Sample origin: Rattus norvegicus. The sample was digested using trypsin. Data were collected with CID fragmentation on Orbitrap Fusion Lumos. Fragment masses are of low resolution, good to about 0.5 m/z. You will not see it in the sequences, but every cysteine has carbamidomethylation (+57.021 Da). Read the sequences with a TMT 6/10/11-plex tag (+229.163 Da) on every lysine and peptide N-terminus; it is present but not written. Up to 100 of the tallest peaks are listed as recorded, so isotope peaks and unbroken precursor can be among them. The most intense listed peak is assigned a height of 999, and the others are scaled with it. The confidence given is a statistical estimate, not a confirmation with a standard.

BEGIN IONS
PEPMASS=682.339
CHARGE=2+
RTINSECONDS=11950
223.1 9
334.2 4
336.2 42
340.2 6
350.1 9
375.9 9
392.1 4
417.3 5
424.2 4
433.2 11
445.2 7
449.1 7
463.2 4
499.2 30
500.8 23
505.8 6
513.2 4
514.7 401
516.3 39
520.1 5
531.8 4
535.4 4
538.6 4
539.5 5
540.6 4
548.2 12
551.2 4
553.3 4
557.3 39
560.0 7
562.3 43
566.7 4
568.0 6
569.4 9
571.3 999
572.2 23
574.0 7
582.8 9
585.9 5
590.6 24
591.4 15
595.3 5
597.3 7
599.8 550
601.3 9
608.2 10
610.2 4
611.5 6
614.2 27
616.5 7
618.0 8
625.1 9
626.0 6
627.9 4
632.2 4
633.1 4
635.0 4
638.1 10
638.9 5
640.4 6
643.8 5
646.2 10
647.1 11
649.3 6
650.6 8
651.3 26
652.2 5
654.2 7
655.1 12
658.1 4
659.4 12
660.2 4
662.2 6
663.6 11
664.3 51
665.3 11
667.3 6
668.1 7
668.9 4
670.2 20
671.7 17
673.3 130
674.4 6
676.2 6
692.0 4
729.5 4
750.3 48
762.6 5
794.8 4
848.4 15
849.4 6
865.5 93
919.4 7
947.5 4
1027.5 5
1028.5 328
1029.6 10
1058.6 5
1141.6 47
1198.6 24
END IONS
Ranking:
* SQAYADYIGF (0.99)
Modified residues: only the fixed ones
Molecular formula: C61[13C]4H91N12[15N]O19
Share of listed intensity explained: 23%
Bond coverage: 6 of 9
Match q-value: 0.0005
Species: Rattus norvegicus
Specificity: one end was not made by the enzyme
Interpreted peaks:
m/z 336.2: y3
m/z 516.3: b3
m/z 614.2: y5
m/z 651.3: a4
m/z 673.3: precursor-H2O^2
m/z 750.3: b5
m/z 865.5: b6
m/z 1028.5: b7
m/z 1029.6: b7 13C
m/z 1141.6: b8
m/z 1198.6: b9